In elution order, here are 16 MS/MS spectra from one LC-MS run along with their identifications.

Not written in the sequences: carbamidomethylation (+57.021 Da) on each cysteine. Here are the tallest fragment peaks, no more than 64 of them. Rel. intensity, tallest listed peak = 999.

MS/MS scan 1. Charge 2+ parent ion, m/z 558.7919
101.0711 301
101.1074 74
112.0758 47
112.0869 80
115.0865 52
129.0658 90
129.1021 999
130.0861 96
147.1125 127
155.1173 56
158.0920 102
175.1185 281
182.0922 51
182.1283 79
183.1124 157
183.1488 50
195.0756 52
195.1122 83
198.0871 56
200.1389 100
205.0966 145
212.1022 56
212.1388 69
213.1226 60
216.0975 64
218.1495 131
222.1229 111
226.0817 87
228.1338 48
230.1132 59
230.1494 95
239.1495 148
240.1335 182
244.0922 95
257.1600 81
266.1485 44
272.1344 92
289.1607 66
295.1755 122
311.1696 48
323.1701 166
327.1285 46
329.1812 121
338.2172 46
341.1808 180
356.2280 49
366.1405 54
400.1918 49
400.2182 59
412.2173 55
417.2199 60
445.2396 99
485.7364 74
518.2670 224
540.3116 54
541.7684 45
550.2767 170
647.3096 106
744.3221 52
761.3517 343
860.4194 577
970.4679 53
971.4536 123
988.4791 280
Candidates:
* KQVNETQNR [secure]
Modified residues: none
Matched intensity: 53%
Backbone bonds with an ion: 8 of 8
Fragment annotation:
mz,ion
175.1185,y1 +R
289.1607,y2 +N
417.2199,y3 +Q
518.2670,y4 +T
647.3096,y5 +E
761.3517,y6 +N
860.4194,y7 +V
988.4791,y8 +Q
257.1600,b2 +KQ
356.2280,b3 +V
158.0920,y1-NH3
272.1344,y2-NH3
400.1918,y3-NH3
744.3221,y6-NH3
970.4679,y8-H2O
971.4536,y8-NH3
485.7364,y8-H2O 2+
239.1495,b2-H2O
240.1335,b2-NH3
338.2172,b3-H2O
101.1074,a1
550.2767,prec-NH3 2+
200.1389,internal QV-CO
212.1022,internal TQ-H2O
216.0975,internal NE-CO
226.0817,internal NE-H2O
228.1338,internal QV
230.1132,internal TQ
244.0922,internal NE
101.0711,imm Q
112.0869,imm R-NH3

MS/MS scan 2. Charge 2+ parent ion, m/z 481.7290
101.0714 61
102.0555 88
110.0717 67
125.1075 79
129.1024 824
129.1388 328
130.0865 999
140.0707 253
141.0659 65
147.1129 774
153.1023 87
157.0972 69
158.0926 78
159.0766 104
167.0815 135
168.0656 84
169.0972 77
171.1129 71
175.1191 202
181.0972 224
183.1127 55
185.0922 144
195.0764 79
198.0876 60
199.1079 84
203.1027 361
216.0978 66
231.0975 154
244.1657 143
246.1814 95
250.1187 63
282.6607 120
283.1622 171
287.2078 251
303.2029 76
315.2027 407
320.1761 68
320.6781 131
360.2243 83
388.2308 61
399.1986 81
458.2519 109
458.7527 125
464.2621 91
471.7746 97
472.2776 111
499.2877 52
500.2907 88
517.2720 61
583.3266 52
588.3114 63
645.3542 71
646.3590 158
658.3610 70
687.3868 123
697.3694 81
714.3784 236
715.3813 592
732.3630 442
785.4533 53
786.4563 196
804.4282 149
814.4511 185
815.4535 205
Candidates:
* TEGSAENVR [probable]
Modified residues: none
Matched intensity: 14%
Backbone bonds with an ion: 5 of 8
Organism: Brugia malayi
Fragment annotation:
mz,ion
175.1191,y1 +R
388.2308,y3 +NV
517.2720,y4 +E
588.3114,y5 +A
732.3630,y7 +GS
231.0975,b2 +TE
158.0926,y1-NH3
203.1027,a2
102.0555,imm E

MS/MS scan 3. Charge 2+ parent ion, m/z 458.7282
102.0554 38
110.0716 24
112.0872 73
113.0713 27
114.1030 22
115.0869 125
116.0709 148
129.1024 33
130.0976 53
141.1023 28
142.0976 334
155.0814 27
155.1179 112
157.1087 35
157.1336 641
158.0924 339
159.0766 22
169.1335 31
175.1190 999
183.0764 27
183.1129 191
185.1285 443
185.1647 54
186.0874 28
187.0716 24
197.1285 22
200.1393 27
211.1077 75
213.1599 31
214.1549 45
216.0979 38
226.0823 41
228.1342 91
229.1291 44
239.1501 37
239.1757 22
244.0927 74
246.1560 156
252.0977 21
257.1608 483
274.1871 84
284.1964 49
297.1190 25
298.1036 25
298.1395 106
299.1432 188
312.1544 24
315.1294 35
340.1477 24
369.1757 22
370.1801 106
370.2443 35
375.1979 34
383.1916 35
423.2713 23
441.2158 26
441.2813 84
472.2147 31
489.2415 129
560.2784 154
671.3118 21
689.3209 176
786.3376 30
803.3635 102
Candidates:
* LNEANEAR [secure]
Modified residues: none
Matched intensity: 39%
Backbone bonds with an ion: 7 of 7
Organism: Brugia malayi
Fragment annotation:
mz,ion
175.1190,y1 +R
246.1560,y2 +A
375.1979,y3 +E
489.2415,y4 +N
560.2784,y5 +A
689.3209,y6 +E
803.3635,y7 +N
228.1342,b2 +LN
157.1087,y1-H2O
158.0924,y1-NH3
229.1291,y2-NH3
472.2147,y4-NH3
786.3376,y7-NH3
211.1077,b2-NH3
340.1477,b3-NH3
200.1393,a2
297.1190,internal NEA-H2O
315.1294,internal NEA
102.0554,imm E
112.0872,imm R-NH3

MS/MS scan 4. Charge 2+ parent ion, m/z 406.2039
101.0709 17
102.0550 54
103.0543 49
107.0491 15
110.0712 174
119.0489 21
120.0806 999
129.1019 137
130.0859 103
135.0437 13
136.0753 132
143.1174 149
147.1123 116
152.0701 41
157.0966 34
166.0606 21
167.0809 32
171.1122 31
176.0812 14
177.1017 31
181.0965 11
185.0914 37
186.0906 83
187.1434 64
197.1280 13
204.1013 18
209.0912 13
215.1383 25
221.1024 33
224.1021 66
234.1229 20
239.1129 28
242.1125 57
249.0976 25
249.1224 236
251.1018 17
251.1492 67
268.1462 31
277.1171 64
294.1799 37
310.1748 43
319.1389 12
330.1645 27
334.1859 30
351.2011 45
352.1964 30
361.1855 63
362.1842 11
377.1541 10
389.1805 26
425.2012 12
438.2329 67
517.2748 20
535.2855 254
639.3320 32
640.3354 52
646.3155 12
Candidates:
* FEPSGFK [secure]
Modified residues: none
Matched intensity: 63%
Backbone bonds with an ion: 5 of 6
Fragment annotation:
mz,ion
147.1123,y1 +K
294.1799,y2 +F
351.2011,y3 +G
438.2329,y4 +S
535.2855,y5 +P
268.1462,y5 2+
277.1171,b2 +FE
129.1019,y1-H2O
130.0859,y1-NH3
517.2748,y5-H2O
646.3155,y6-H2O
249.1224,a2
157.0966,internal PS-CO
167.0809,internal PS-H2O
185.0914,internal PS
224.1021,internal PSG-H2O
242.1125,internal PSG
389.1805,internal PSGF
102.0550,imm E
120.0806,imm F

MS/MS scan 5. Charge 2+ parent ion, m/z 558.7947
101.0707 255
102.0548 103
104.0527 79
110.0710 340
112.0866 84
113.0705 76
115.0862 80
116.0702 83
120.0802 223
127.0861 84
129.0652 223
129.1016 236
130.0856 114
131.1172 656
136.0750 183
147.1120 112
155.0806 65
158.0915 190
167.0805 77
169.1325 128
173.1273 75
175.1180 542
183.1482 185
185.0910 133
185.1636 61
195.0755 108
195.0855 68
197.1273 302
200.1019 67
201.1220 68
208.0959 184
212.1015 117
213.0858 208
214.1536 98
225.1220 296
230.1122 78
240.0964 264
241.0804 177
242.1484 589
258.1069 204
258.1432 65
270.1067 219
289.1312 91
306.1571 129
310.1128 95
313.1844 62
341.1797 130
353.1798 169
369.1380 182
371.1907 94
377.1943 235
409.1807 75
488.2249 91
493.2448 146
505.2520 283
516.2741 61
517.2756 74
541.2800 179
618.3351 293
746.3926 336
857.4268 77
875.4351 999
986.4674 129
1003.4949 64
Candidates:
* LQEQLQAMR [secure]
Modified residues: none
Matched intensity: 53%
Backbone bonds with an ion: 8 of 8
Organism: Brugia malayi
Fragment annotation:
mz,ion
175.1180,y1 +R
306.1571,y2 +M
377.1943,y3 +A
505.2520,y4 +Q
618.3351,y5 +L
746.3926,y6 +Q
875.4351,y7 +E
1003.4949,y8 +Q
242.1484,b2 +LQ
371.1907,b3 +E
158.0915,y1-NH3
289.1312,y2-NH3
488.2249,y4-NH3
857.4268,y7-H2O
986.4674,y8-NH3
493.2448,y8-H2O 2+
225.1220,b2-NH3
353.1798,b3-H2O
214.1536,a2
200.1019,internal QA
230.1122,internal QE-CO
240.0964,internal QE-H2O
258.1069,internal QE
313.1844,internal LQA
101.0707,imm Q
102.0548,imm E
104.0527,imm M
112.0866,imm R-NH3

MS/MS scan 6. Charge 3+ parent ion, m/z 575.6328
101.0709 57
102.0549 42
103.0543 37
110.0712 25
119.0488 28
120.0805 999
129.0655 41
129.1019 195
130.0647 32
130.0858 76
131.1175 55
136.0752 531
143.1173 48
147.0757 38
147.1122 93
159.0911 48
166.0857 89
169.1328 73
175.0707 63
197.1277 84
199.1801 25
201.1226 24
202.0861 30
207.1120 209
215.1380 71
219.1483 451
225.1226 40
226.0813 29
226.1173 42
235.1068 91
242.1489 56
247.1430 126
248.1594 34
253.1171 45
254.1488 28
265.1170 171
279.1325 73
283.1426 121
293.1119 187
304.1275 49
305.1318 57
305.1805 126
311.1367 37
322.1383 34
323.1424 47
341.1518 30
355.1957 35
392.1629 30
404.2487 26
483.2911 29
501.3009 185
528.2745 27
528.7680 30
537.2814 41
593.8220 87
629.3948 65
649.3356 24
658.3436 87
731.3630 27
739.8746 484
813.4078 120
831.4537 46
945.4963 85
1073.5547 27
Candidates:
* VFYELQNSDKPVGTK [secure]
Modified residues: none
Matched intensity: 77%
Backbone bonds with an ion: 13 of 14
Fragment annotation:
mz,ion
147.1122,y1 +K
248.1594,y2 +T
305.1805,y3 +G
404.2487,y4 +V
501.3009,y5 +P
629.3948,y6 +K
831.4537,y8 +SD
945.4963,y9 +N
1073.5547,y10 +Q
537.2814,y10 2+
593.8220,y11 2+ +L
658.3436,y12 2+ +E
739.8746,y13 2+ +Y
813.4078,y14 2+ +F
247.1430,b2 +VF
129.1019,y1-H2O
130.0858,y1-NH3
483.2911,y5-H2O
242.1489,y5-H2O 2+
528.2745,y10-H2O 2+
528.7680,y10-NH3 2+
649.3356,y12-H2O 2+
731.3630,y13-NH3 2+
219.1483,a2
169.1328,internal PV-CO
197.1277,internal PV
254.1488,internal PVG
265.1170,internal YE-CO
283.1426,internal FY-CO
293.1119,internal YE
311.1367,internal FY
355.1957,internal PVGT
101.0709,imm Q
102.0549,imm E
120.0805,imm F
136.0752,imm Y

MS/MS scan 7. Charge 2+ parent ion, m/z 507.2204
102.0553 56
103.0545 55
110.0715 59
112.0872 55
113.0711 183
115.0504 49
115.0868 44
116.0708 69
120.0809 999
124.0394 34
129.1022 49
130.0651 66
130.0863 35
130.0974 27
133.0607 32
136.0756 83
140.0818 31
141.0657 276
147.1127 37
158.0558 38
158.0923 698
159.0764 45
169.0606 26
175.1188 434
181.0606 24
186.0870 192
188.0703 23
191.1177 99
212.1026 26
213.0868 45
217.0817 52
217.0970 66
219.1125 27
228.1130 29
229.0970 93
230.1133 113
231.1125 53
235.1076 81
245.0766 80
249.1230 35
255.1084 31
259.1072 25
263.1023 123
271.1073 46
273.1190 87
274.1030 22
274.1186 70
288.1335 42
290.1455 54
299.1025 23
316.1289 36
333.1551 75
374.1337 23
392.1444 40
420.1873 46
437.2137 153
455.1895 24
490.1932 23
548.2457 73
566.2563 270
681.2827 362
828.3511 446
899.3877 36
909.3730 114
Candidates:
* NAFDEFDR [secure]
Modified residues: none
Matched intensity: 68%
Backbone bonds with an ion: 7 of 7
Organism: Brugia malayi
Fragment annotation:
mz,ion
175.1188,y1 +R
290.1455,y2 +D
437.2137,y3 +F
566.2563,y4 +E
681.2827,y5 +D
828.3511,y6 +F
899.3877,y7 +A
186.0870,b2 +NA
333.1551,b3 +F
273.1190,y2-NH3
420.1873,y3-NH3
548.2457,y4-H2O
169.0606,b2-NH3
316.1289,b3-NH3
158.0923,a2
191.1177,internal AF-CO
217.0817,internal DE-CO
219.1125,internal AF
235.1076,internal FD-CO
245.0766,internal DE
263.1023,internal FD
374.1337,internal FDE-H2O
392.1444,internal FDE
102.0553,imm E
112.0872,imm R-NH3
120.0809,imm F

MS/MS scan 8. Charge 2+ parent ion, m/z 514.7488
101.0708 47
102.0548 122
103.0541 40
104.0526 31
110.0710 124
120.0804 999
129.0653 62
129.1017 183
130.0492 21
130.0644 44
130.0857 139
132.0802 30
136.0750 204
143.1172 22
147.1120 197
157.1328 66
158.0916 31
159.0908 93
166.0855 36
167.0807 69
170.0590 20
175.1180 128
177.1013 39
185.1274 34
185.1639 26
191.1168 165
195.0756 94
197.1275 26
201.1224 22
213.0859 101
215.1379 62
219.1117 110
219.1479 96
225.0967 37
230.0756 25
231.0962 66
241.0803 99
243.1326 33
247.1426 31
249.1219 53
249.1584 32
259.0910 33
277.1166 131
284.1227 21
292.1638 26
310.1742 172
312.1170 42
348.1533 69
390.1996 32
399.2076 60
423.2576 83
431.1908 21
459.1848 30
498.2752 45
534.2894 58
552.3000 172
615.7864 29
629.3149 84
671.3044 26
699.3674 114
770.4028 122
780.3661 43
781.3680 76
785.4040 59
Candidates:
* EEAFELYK [secure]
Modified residues: none
Matched intensity: 65%
Backbone bonds with an ion: 6 of 7
Fragment annotation:
mz,ion
147.1120,y1 +K
310.1742,y2 +Y
423.2576,y3 +L
552.3000,y4 +E
699.3674,y5 +F
770.4028,y6 +A
259.0910,b2 +EE
129.1017,y1-H2O
130.0857,y1-NH3
292.1638,y2-H2O
534.2894,y4-H2O
241.0803,b2-H2O
312.1170,b3-H2O
459.1848,b4-H2O
102.0548,a1
231.0962,a2
191.1168,internal AF-CO
215.1379,internal EL-CO
219.1117,internal AF
243.1326,internal EL
249.1219,internal FE-CO
277.1166,internal FE
348.1533,internal EAF
390.1996,internal FEL
120.0804,imm F
136.0750,imm Y

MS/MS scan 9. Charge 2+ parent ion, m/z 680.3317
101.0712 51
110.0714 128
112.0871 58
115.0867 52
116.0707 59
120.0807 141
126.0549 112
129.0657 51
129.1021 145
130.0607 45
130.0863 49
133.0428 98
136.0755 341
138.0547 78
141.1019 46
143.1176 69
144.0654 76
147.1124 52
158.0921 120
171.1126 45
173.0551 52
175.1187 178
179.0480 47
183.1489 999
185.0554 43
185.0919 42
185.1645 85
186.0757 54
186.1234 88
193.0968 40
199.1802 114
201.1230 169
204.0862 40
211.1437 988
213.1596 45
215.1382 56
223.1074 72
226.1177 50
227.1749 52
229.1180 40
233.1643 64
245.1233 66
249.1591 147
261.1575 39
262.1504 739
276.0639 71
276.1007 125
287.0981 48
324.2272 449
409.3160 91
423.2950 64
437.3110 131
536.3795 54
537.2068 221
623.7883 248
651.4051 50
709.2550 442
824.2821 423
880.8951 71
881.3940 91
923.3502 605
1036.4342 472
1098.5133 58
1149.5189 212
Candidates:
* LPIIVDGDCDSR [secure]
Modified residues: only the fixed ones
Matched intensity: 71%
Backbone bonds with an ion: 9 of 11
Organism: Brugia malayi
Fragment annotation:
mz,ion
175.1187,y1 +R
262.1504,y2 +S
537.2068,y4 +CD
709.2550,y6 +GD
824.2821,y7 +D
923.3502,y8 +V
1036.4342,y9 +I
1149.5189,y10 +I
623.7883,y11 2+ +P
211.1437,b2 +LP
324.2272,b3 +I
437.3110,b4 +I
536.3795,b5 +V
651.4051,b6 +D
1098.5133,b10
158.0921,y1-NH3
245.1233,y2-NH3
183.1489,a2
409.3160,a4
173.0551,internal DG
185.1645,internal IV-CO
199.1802,internal II-CO
213.1596,internal IV
227.1749,internal II
276.0639,internal DC
423.2950,internal PIIV
112.0871,imm R-NH3
133.0428,imm C(cam)

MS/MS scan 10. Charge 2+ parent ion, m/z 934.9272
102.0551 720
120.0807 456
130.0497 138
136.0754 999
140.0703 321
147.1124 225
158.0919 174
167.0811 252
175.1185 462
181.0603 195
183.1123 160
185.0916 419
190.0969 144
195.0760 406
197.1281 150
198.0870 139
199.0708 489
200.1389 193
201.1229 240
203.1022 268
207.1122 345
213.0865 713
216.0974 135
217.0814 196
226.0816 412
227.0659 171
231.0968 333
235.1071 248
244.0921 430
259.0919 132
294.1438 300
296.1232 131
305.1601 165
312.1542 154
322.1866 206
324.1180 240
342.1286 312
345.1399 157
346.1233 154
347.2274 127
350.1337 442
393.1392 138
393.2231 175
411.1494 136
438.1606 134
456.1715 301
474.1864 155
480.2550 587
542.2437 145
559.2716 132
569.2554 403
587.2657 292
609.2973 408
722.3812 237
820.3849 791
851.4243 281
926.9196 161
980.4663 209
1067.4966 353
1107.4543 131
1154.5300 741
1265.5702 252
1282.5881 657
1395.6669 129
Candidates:
* ETENIQSSEEIESAFR [secure]
Modified residues: none
Matched intensity: 60%
Backbone bonds with an ion: 13 of 15
Organism: Brugia malayi
Fragment annotation:
mz,ion
175.1185,y1 +R
322.1866,y2 +F
393.2231,y3 +A
480.2550,y4 +S
609.2973,y5 +E
722.3812,y6 +I
851.4243,y7 +E
980.4663,y8 +E
1067.4966,y9 +S
1154.5300,y10 +S
1282.5881,y11 +Q
1395.6669,y12 +I
231.0968,b2 +ET
474.1864,b4 +EN
587.2657,b5 +I
158.0919,y1-NH3
305.1601,y2-NH3
1265.5702,y11-NH3
213.0865,b2-H2O
342.1286,b3-H2O
456.1715,b4-H2O
569.2554,b5-H2O
102.0551,a1
203.1022,a2
559.2716,a5
198.0870,internal QS-H2O
199.0708,internal SE-H2O
216.0974,internal QS
217.0814,internal SE
226.0816,internal EN-H2O
244.0921,internal EN
259.0919,internal EE
345.1399,internal TEN
346.1233,internal SEE
120.0807,imm F

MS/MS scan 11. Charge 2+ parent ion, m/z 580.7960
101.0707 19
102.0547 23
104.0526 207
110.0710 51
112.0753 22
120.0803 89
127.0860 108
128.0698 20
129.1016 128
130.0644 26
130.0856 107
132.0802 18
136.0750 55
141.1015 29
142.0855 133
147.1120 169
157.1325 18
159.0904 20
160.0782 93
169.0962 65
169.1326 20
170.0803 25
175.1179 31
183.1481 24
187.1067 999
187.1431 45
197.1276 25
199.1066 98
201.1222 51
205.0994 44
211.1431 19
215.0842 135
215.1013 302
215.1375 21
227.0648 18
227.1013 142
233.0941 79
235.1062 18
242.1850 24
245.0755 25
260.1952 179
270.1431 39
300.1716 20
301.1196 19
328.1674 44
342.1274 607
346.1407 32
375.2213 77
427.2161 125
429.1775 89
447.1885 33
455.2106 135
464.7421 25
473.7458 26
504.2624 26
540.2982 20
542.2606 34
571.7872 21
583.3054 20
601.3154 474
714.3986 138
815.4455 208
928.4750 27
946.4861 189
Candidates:
* DVMTLPEDIK [secure]
Modified residues: none
Matched intensity: 81%
Backbone bonds with an ion: 8 of 9
Fragment annotation:
mz,ion
147.1120,y1 +K
260.1952,y2 +I
375.2213,y3 +D
504.2624,y4 +E
601.3154,y5 +P
714.3986,y6 +L
815.4455,y7 +T
946.4861,y8 +M
473.7458,y8 2+
215.1013,b2 +DV
346.1407,b3 +M
447.1885,b4 +T
129.1016,y1-H2O
130.0856,y1-NH3
242.1850,y2-H2O
583.3054,y5-H2O
928.4750,y8-H2O
464.7421,y8-H2O 2+
429.1775,b4-H2O
542.2606,b5-H2O
187.1067,a2
571.7872,prec-H2O 2+
183.1481,internal LP-CO
187.1431,internal TL-CO
197.1276,internal TL-H2O
199.1066,internal PE-CO
205.0994,internal MT-CO
211.1431,internal LP
215.0842,internal MT-H2O
215.1375,internal TL
227.0648,internal ED-H2O
227.1013,internal PE
233.0941,internal MT
245.0755,internal ED
342.1274,internal PED
455.2106,internal LPED
102.0547,imm E
104.0526,imm M

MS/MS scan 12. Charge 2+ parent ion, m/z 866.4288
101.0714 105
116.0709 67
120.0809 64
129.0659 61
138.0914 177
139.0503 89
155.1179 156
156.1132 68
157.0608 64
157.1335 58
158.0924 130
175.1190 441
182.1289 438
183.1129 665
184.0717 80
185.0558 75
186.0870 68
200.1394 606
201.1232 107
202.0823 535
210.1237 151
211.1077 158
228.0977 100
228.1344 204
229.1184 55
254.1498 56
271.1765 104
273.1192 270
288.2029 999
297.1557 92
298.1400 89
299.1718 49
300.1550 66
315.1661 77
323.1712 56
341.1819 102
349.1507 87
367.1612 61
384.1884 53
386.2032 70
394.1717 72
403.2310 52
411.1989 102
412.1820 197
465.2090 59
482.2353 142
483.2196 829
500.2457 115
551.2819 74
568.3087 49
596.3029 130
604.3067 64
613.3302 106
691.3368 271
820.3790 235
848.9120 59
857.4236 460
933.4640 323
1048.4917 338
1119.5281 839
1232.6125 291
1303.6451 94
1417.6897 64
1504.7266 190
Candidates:
* QVSNAIADLESNSDIR [secure]
Modified residues: none
Matched intensity: 77%
Backbone bonds with an ion: 13 of 15
Organism: Brugia malayi
Fragment annotation:
mz,ion
175.1190,y1 +R
288.2029,y2 +I
403.2310,y3 +D
604.3067,y5 +NS
691.3368,y6 +S
820.3790,y7 +E
933.4640,y8 +L
1048.4917,y9 +D
1119.5281,y10 +A
1232.6125,y11 +I
1303.6451,y12 +A
1417.6897,y13 +N
1504.7266,y14 +S
228.1344,b2 +QV
315.1661,b3 +S
500.2457,b5 +NA
613.3302,b6 +I
158.0924,y1-NH3
271.1765,y2-NH3
386.2032,y3-NH3
210.1237,b2-H2O
211.1077,b2-NH3
297.1557,b3-H2O
298.1400,b3-NH3
411.1989,b4-H2O
412.1820,b4-NH3
482.2353,b5-H2O
483.2196,b5-NH3
596.3029,b6-NH3
101.0714,a1
200.1394,a2
857.4236,prec-H2O 2+
184.0717,internal SN-H2O
186.0870,internal NA
201.1232,internal DL-CO
202.0823,internal SN
229.1184,internal DL
273.1192,internal SNA
299.1718,internal NAI
300.1550,internal IAD

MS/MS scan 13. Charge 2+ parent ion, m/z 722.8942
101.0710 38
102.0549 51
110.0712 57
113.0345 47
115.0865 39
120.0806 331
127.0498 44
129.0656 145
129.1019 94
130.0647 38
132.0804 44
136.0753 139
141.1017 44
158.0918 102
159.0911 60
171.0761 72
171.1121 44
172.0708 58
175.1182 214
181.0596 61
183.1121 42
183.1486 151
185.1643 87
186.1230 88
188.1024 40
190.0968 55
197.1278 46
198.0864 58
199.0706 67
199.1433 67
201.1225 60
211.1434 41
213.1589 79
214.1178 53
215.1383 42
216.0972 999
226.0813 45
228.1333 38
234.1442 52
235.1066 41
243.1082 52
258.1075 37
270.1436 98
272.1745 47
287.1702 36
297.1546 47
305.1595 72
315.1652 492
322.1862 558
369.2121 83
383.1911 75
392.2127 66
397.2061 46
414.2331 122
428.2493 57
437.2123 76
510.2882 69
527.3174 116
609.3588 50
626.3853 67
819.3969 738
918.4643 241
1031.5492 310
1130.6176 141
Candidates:
* TNVVLVPLGDDFR [secure]
Modified residues: none
Matched intensity: 76%
Backbone bonds with an ion: 8 of 12
Organism: Brugia malayi
Fragment annotation:
mz,ion
175.1182,y1 +R
322.1862,y2 +F
437.2123,y3 +D
819.3969,y7
918.4643,y8 +V
1031.5492,y9 +L
1130.6176,y10 +V
216.0972,b2 +TN
315.1652,b3 +V
414.2331,b4 +V
527.3174,b5 +L
626.3853,b6 +V
158.0918,y1-NH3
305.1595,y2-NH3
198.0864,b2-H2O
199.0706,b2-NH3
297.1546,b3-H2O
397.2061,b4-NH3
510.2882,b5-NH3
609.3588,b6-NH3
188.1024,a2
287.1702,a3
171.1121,internal LG
183.1486,internal PL-CO
185.1643,internal VL-CO
186.1230,internal NV-CO
197.1278,internal VP
199.1433,internal VV
211.1434,internal PL
213.1589,internal VL
214.1178,internal NV
383.1911,internal PLGD
120.0806,imm F

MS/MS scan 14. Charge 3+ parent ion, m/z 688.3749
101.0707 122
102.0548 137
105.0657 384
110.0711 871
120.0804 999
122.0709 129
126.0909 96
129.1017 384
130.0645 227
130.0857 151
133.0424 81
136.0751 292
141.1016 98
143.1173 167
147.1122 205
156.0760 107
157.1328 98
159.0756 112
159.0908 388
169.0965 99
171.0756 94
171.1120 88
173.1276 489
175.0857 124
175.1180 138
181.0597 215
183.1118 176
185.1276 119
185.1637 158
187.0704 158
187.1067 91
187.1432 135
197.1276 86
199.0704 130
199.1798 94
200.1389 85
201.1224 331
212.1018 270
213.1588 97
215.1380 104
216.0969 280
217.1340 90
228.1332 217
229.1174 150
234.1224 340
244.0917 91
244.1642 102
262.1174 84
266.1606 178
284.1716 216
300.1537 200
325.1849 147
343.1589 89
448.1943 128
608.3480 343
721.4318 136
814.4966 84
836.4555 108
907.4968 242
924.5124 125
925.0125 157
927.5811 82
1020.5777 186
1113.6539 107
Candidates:
* SQGGIDALTSLIADLPNIHK [probable]
Modified residues: none
Matched intensity: 37%
Backbone bonds with an ion: 8 of 19
Fragment annotation:
mz,ion
147.1122,y1 +K
284.1716,y2 +H
608.3480,y5 +PNI
721.4318,y6 +L
836.4555,y7 +D
907.4968,y8 +A
1020.5777,y9 +I
924.5124,y18 2+
216.0969,b2 +SQ
129.1017,y1-H2O
130.0857,y1-NH3
266.1606,y2-H2O
199.0704,b2-NH3
228.1332,internal GGI
300.1537,internal IDA
325.1849,internal LPN
343.1589,internal GGID
101.0707,imm Q
110.0711,imm H
925.0125,y18 2+ isotope

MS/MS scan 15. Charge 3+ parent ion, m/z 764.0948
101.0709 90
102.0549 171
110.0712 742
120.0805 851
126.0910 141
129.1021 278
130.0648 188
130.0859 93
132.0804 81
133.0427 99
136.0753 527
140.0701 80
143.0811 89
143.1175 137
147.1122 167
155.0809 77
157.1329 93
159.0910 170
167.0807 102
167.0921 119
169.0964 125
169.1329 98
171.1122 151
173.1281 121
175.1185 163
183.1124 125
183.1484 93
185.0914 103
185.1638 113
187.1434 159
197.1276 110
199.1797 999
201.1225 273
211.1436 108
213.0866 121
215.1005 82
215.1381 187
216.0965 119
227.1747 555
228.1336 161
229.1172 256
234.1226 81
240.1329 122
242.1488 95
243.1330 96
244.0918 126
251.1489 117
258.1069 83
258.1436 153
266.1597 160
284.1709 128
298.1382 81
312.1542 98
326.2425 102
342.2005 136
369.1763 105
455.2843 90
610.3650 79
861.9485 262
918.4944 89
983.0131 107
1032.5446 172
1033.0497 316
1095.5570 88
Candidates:
* LIVELSGLAAEVDQELNVIHK [probable]
Modified residues: none
Matched intensity: 45%
Backbone bonds with an ion: 7 of 20
Organism: Brugia malayi
Fragment annotation:
mz,ion
147.1122,y1 +K
284.1709,y2 +H
610.3650,y5 +NVI
861.9485,y16 2+
918.4944,y17 2+ +L
983.0131,y18 2+ +E
1032.5446,y19 2+ +V
227.1747,b2 +LI
326.2425,b3 +V
455.2843,b4 +E
129.1021,y1-H2O
130.0859,y1-NH3
266.1597,y2-H2O
199.1797,a2
240.1329,internal LSG-H2O
242.1488,internal GLA
258.1436,internal LSG
342.2005,internal IVE
101.0709,imm Q
102.0549,imm E
110.0712,imm H
1033.0497,y19 2+ isotope

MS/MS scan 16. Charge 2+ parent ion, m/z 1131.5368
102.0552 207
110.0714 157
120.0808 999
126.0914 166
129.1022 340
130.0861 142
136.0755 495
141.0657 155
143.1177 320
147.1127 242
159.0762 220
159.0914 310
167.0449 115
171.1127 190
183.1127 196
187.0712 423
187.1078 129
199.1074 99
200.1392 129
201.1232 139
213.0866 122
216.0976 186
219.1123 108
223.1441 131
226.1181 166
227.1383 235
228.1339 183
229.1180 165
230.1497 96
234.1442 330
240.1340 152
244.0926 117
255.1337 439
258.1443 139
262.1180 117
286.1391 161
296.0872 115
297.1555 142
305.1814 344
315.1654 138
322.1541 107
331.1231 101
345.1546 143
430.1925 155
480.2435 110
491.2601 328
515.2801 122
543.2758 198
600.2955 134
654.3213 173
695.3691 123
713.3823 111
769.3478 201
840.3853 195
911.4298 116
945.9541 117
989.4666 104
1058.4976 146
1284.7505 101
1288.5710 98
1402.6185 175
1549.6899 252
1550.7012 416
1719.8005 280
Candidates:
* GEVSGIGIFNTEFAADYWASK [secure]
Modified residues: none
Matched intensity: 74%
Backbone bonds with an ion: 17 of 20
Fragment annotation:
mz,ion
147.1127,y1 +K
234.1442,y2 +S
305.1814,y3 +A
491.2601,y4 +W
654.3213,y5 +Y
769.3478,y6 +D
840.3853,y7 +A
911.4298,y8 +A
1058.4976,y9 +F
1288.5710,y11 +TE
1402.6185,y12 +N
1549.6899,y13 +F
1719.8005,y15 +GI
187.0712,b2 +GE
286.1391,b3 +V
430.1925,b5 +SG
543.2758,b6 +I
600.2955,b7 +G
713.3823,b8 +I
129.1022,y1-H2O
130.0861,y1-NH3
695.3691,b8-H2O
159.0762,a2
258.1443,a3
515.2801,a6
143.1177,internal GI-CO
171.1127,internal GI
187.1078,internal VS
201.1232,internal EV-CO
216.0976,internal NT
219.1123,internal FA
228.1339,internal GIG
229.1180,internal EV
262.1180,internal FN
315.1654,internal SGIG
345.1546,internal WAS
102.0552,imm E
120.0808,imm F
136.0755,imm Y
159.0914,imm W
1550.7012,y13 isotope

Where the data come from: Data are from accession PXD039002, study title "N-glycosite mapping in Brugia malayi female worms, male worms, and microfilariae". The sample originates from Brugia malayi. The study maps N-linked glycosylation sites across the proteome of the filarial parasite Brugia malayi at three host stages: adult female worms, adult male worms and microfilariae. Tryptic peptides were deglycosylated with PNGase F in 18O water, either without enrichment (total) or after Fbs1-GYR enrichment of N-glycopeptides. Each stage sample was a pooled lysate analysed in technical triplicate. The sample: material: microfilariae; time: microfilariae; treatment: PNGase F deglycosylation in 18O water; extract: total tryptic peptides (no enrichment). Digest: trypsin. The mass spectrometer used was Q Exactive, with HCD as the fragmentation method.